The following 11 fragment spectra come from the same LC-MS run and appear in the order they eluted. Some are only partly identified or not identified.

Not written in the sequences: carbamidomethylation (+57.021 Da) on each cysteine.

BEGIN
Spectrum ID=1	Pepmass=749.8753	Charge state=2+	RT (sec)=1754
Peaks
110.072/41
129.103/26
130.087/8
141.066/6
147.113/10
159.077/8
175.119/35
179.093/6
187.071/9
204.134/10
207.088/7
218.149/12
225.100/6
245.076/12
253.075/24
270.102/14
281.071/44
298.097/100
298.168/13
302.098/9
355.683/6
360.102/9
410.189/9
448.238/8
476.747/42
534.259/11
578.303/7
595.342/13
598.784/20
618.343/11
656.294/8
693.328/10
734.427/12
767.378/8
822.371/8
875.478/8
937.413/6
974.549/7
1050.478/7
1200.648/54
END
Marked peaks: -
What it could be: no reliable match

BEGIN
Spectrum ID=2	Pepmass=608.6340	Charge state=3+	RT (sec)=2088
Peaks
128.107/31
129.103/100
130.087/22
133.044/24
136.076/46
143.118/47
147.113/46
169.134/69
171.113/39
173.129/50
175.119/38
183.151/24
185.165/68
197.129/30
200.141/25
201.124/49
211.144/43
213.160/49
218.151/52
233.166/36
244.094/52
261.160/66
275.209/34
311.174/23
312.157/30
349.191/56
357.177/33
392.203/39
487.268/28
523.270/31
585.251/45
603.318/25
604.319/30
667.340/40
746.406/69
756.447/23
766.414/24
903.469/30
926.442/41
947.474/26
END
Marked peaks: 147.113 y1, 275.209 y2, 667.340 y5, 766.414 y6, 926.442 y7, 201.124 b2, 129.103 y1-H2O, 130.087 y1-NH3, 173.129 a2, 312.157 internal-PVD, 585.251 internal-PVDTGD, 133.044 Imm-C(cam), 136.076 Imm-Y
What it could be: {"VTPVDTGDICVNYDKK": "fairly high, 85%", "VTPIDSGDICVNYDKK": "very low, 5%"}
The fragments do not clearly separate these candidates.

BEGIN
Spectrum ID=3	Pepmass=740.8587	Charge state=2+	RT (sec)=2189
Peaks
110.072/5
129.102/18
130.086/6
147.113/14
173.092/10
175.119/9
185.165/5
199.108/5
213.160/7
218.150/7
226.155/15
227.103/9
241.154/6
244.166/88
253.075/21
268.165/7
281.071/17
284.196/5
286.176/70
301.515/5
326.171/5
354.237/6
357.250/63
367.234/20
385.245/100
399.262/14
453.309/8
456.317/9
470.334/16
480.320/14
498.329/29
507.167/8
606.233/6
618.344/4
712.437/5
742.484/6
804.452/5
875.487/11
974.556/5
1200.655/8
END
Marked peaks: -
What it could be: unknown

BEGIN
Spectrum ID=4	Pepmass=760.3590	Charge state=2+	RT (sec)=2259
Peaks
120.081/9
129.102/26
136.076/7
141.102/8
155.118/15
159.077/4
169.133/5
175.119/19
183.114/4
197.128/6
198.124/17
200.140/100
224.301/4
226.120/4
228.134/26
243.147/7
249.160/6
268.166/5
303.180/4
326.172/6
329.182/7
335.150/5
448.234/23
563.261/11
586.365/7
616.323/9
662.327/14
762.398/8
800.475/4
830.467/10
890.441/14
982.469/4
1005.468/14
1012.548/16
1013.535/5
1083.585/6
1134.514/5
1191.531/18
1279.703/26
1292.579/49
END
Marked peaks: 175.119 y1, 890.441 b9, 1005.468 b10, 226.120 b3-H2O, 120.081 Imm-F
What it could be: {"TAAPSDSLFDDQPR": "very low, 30%"}

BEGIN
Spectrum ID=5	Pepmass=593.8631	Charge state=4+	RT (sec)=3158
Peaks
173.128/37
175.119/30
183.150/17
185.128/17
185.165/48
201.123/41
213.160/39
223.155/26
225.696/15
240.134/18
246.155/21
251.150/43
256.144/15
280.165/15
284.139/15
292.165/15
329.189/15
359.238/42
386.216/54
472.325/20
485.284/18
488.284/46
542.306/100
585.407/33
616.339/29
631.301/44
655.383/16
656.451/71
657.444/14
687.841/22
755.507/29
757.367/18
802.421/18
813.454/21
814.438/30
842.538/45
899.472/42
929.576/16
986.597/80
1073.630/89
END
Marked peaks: -
What it could be: no peptide assigned
Seems to contain ions of: IVVTEMEHHANLVPWQELAR (4+, m/z 593.81): 175.119 y1, 213.160 b2, 246.155 y2, 359.238 y3, 488.284 y4, 616.339 y5, 802.421 y6, 899.472 y7

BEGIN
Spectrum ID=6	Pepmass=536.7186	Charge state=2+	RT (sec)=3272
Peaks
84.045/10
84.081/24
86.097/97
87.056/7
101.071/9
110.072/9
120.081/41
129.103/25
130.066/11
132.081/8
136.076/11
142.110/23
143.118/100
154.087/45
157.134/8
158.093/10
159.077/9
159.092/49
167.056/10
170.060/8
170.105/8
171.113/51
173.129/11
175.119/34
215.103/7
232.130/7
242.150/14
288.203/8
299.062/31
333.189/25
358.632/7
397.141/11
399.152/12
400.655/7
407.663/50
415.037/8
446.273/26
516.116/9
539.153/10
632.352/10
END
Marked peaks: -
What it could be: no reliable match

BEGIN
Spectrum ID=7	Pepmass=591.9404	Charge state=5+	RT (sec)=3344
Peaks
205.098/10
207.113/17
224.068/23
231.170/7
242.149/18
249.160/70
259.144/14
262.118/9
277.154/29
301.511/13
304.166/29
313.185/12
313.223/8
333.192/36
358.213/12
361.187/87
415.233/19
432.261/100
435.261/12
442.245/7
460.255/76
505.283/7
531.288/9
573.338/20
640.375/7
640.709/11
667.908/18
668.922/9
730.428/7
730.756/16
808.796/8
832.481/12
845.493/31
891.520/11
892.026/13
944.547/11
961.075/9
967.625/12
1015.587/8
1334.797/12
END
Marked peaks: -
What it could be: not identified

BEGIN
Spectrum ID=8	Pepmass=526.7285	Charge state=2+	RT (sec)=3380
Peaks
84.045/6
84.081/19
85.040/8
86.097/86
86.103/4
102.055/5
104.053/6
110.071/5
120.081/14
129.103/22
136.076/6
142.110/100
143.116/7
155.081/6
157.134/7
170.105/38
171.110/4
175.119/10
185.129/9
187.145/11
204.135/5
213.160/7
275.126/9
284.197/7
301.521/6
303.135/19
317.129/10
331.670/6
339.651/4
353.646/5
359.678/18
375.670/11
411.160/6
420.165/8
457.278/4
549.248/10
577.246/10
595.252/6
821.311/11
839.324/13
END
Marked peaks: -
What it could be: unidentified

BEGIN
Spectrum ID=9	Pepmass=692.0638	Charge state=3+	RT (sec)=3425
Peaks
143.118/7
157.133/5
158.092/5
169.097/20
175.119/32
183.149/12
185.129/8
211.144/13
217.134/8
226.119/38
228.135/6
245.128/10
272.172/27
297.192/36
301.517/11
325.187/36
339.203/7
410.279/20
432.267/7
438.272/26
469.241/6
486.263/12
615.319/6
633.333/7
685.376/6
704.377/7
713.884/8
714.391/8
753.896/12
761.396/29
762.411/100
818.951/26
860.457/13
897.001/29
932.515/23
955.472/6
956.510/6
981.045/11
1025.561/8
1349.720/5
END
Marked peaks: -
What it could be: unknown
Seems to contain ions of: LAETGTVEATAAVVGAFPVDR (3+, m/z 692.03): 175.119 y1, 185.129 b2, 486.263 y4, 633.333 y5, 704.377 y6, 761.396 y7, 860.457 y8

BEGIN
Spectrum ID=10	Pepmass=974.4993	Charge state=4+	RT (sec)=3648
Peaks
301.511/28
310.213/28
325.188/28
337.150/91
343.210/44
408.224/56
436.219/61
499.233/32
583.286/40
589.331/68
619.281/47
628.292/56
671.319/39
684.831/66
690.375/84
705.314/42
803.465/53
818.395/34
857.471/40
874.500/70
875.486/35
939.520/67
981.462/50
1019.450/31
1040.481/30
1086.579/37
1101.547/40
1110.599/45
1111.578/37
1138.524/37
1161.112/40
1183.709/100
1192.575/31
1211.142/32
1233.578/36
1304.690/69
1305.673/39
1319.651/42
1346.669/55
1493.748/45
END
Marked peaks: -
What it could be: not identified

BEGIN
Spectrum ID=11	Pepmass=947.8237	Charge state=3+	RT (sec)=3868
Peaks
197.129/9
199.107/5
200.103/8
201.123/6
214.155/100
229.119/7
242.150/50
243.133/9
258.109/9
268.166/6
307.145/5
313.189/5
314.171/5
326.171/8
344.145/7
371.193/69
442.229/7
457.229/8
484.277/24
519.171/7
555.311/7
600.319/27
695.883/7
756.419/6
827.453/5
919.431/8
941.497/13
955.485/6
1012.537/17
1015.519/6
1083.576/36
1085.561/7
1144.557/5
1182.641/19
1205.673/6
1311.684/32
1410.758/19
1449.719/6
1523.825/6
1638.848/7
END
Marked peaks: -
What it could be: no reliable match

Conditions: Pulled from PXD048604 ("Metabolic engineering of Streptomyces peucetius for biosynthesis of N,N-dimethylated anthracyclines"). Species sampled: Streptomyces peucetius subsp. caesius. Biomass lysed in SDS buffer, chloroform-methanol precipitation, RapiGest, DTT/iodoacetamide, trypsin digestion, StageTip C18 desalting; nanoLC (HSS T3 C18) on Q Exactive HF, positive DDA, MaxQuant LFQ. The enzyme used for digestion was trypsin. The mass spectrometer used was Q Exactive HF, with HCD as the fragmentation method.